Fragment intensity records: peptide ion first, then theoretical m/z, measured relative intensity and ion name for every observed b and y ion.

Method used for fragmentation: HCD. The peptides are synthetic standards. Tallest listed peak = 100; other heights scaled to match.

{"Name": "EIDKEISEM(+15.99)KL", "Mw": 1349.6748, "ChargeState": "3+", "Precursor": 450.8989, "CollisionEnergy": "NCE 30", "ms2": {"132.102": [12, "y1"], "243.134": [4, "b2"], "260.197": [29, "y2"], "268.641": [1, "y4^2+"], "312.157": [19, "y5^2+"], "368.699": [1, "y6^2+"], "407.232": [45, "y3"], "433.220": [5, "y7^2+"], "486.256": [10, "b4"], "497.268": [10, "y8^2+"], "536.275": [22, "y4"], "554.781": [32, "y9^2+"], "611.323": [4, "y10^2+"], "615.298": [8, "b5"], "623.307": [100, "y5"], "736.391": [10, "y6"], "865.434": [5, "y7"]}}

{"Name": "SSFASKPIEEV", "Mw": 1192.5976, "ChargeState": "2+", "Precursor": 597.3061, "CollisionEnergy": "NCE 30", "ms2": {"118.086": [95, "y1"], "175.071": [47, "b2"], "247.129": [19, "y2"], "322.140": [43, "b3"], "376.171": [7, "y3"], "393.177": [28, "b4"], "480.209": [20, "b5"], "510.274": [5, "y9^2+"], "586.308": [75, "y5"], "608.304": [13, "b6"], "714.403": [28, "y6"], "801.435": [94, "y7"], "818.441": [20, "b8"], "872.472": [100, "y8"], "947.483": [41, "b9"], "1019.541": [37, "y9"]}}

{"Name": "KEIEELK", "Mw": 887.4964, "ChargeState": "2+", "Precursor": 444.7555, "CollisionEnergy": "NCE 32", "ms2": {"147.113": [65, "y1"], "258.145": [10, "b2"], "260.197": [70, "y2"], "371.229": [27, "b3"], "389.239": [18, "y3"], "500.271": [20, "b4"], "518.282": [30, "y4"], "629.314": [25, "b5"], "631.366": [77, "y5"], "742.398": [28, "b6"], "760.409": [100, "y6"]}}

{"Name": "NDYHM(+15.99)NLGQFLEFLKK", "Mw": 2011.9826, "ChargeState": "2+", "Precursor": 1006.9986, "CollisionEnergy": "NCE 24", "ms2": {"147.113": [9, "y1"], "230.077": [12, "b2"], "275.208": [52, "y2"], "388.292": [17, "y3"], "530.199": [40, "b4"], "535.360": [34, "y4"], "664.403": [15, "y5"], "675.301": [9, "b11^2+"], "677.235": [16, "b5"], "739.822": [27, "b12^2+"], "777.487": [9, "y6"], "791.278": [14, "b6"], "810.932": [49, "y13^2+"], "813.356": [19, "b13^2+"], "892.464": [100, "y14^2+"], "904.362": [35, "b7"], "961.383": [14, "b8"], "1089.442": [19, "b9"], "1109.635": [34, "y9"], "1222.719": [16, "y10"], "1336.762": [23, "y11"], "1478.637": [15, "b12"], "1483.798": [20, "y12"], "1625.705": [16, "b13"], "1738.789": [21, "b14"]}}

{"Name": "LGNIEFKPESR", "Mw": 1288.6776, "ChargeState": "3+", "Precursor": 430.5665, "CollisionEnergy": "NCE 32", "ms2": {"171.113": [14, "b2"], "175.119": [4, "y1"], "244.627": [6, "y4^2+"], "262.151": [31, "y2"], "285.156": [21, "b3"], "308.674": [5, "y5^2+"], "382.208": [6, "y6^2+"], "391.194": [4, "y3"], "446.730": [10, "y7^2+"], "488.246": [100, "y4"], "503.272": [15, "y8^2+"], "560.293": [11, "y9^2+"], "588.804": [52, "y10^2+"], "616.341": [25, "y5"], "763.410": [46, "y6"], "892.452": [39, "y7"], "1005.536": [5, "y8"]}}

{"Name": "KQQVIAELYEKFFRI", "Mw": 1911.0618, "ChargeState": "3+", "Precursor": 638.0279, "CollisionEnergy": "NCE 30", "ms2": {"132.102": [17, "y1"], "355.721": [29, "y5^2+"], "435.271": [36, "y3"], "501.774": [64, "y7^2+"], "558.316": [53, "y8^2+"], "582.340": [100, "y4"], "597.372": [22, "b5"], "658.356": [47, "y10^2+"], "710.435": [78, "y5"], "714.898": [38, "y11^2+"], "764.432": [41, "y12^2+"], "797.452": [65, "b7"], "828.461": [53, "y13^2+"], "839.477": [95, "y6"], "892.491": [69, "y14^2+"], "910.536": [41, "b8"], "1002.541": [69, "y7"], "1315.704": [31, "y10"]}}

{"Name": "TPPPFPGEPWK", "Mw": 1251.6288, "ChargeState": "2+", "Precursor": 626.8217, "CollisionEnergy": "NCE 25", "ms2": {"147.113": [2, "y1"], "199.108": [27, "b2"], "296.160": [5, "b3"], "430.245": [5, "y3"], "479.245": [3, "y8^2+"], "527.771": [100, "y9^2+"], "540.282": [1, "b5"], "576.298": [32, "y10^2+"], "713.362": [5, "y6"], "823.398": [2, "b8"], "860.430": [2, "y7"], "957.483": [12, "y8"], "1054.536": [47, "y9"]}}

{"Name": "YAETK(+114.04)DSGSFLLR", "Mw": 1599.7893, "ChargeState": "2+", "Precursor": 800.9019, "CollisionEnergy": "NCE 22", "ms2": {"175.119": [32, "y1"], "235.108": [26, "b2"], "288.203": [16, "y2"], "364.150": [25, "b3"], "401.287": [20, "y3"], "465.198": [20, "b4"], "548.355": [10, "y4"], "568.807": [6, "y9^2+"], "619.330": [68, "y10^2+"], "635.388": [10, "y5"], "683.852": [100, "y11^2+"], "692.409": [24, "y6"], "707.336": [42, "b5"], "719.370": [43, "y12^2+"], "779.441": [55, "y7"], "822.363": [35, "b6"], "894.468": [97, "y8"], "909.395": [16, "b7"], "966.416": [10, "b8"], "1053.448": [8, "b9"], "1136.606": [43, "y9"], "1200.517": [6, "b10"], "1237.654": [43, "y10"], "1313.601": [11, "b11"], "1366.696": [11, "y11"], "1426.685": [22, "b12"]}}

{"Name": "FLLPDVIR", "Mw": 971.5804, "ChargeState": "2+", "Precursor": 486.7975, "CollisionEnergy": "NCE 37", "ms2": {"175.119": [22, "y1"], "261.160": [38, "b2"], "288.203": [3, "y2"], "300.179": [18, "y5^2+"], "387.271": [47, "y3"], "502.298": [17, "y4"], "599.351": [100, "y5"], "712.435": [41, "y6"], "825.519": [9, "y7"]}}

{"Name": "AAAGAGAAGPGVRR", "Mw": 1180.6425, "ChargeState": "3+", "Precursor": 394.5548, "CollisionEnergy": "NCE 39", "ms2": {"143.081": [100, "b2"], "175.119": [55, "y1"], "214.119": [6, "b3"], "271.140": [8, "b4"], "292.685": [21, "y5^2+"], "321.196": [27, "y6^2+"], "331.220": [3, "y2"], "356.714": [28, "y7^2+"], "392.233": [19, "y8^2+"], "420.744": [62, "y9^2+"], "430.288": [1, "y3"], "456.262": [21, "y10^2+"], "484.773": [53, "y11^2+"], "487.310": [3, "y4"], "520.291": [30, "y12^2+"], "555.810": [4, "y13^2+"], "584.363": [10, "y5"], "641.384": [14, "y6"], "712.421": [12, "y7"], "783.458": [2, "y8"], "840.480": [4, "y9"]}}

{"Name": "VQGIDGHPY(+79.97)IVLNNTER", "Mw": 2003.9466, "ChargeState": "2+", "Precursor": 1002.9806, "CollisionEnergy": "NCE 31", "ms2": {"175.119": [12, "y1"], "228.134": [9, "b2"], "285.156": [12, "b3"], "304.162": [2, "y2"], "398.240": [1, "b4"], "405.209": [2, "y3"], "513.267": [4, "b5"], "519.252": [5, "y4"], "570.288": [1, "b6"], "633.295": [13, "y5"], "649.811": [20, "y10^2+"], "707.347": [55, "b7"], "718.340": [14, "y11^2+"], "746.379": [16, "y6"], "746.851": [15, "y12^2+"], "804.364": [15, "y13^2+"], "845.448": [13, "y7"], "860.906": [4, "y14^2+"], "889.417": [21, "y15^2+"], "1047.430": [2, "b9"], "1259.582": [2, "b11"], "1298.614": [100, "y10"], "1372.666": [2, "b12"], "1492.694": [7, "y12"], "1607.721": [2, "y13"]}}

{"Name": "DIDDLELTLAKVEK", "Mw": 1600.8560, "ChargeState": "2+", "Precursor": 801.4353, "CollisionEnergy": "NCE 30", "ms2": {"147.113": [22, "y1"], "229.118": [66, "b2"], "276.155": [21, "y2"], "344.145": [37, "b3"], "375.224": [23, "y3"], "459.172": [85, "b4"], "503.319": [23, "y4"], "572.256": [24, "b5"], "572.353": [11, "y10^2+"], "574.356": [30, "y5"], "629.866": [20, "y11^2+"], "687.380": [40, "y12^2+"], "701.299": [34, "b6"], "743.922": [15, "y13^2+"], "788.488": [83, "y7"], "814.383": [9, "b7"], "901.572": [87, "y8"], "915.431": [6, "b8"], "1030.614": [100, "y9"], "1099.552": [3, "b10"], "1143.698": [31, "y10"], "1227.647": [5, "b11"], "1258.725": [22, "y11"], "1326.715": [12, "b12"], "1373.752": [43, "y12"], "1455.758": [10, "b13"]}}

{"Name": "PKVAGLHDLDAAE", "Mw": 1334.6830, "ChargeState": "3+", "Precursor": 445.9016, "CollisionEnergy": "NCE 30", "ms2": {"148.060": [100, "y1"], "219.098": [14, "y2"], "226.155": [21, "b2"], "325.223": [8, "b3"], "352.216": [3, "b7^2+"], "396.261": [3, "b4"], "409.730": [16, "b8^2+"], "466.272": [7, "b9^2+"], "523.785": [67, "b10^2+"], "559.304": [58, "b11^2+"], "566.366": [5, "b6"], "594.822": [13, "b12^2+"], "703.425": [2, "b7"], "818.452": [2, "b8"], "1046.563": [2, "b10"], "1117.600": [2, "b11"]}}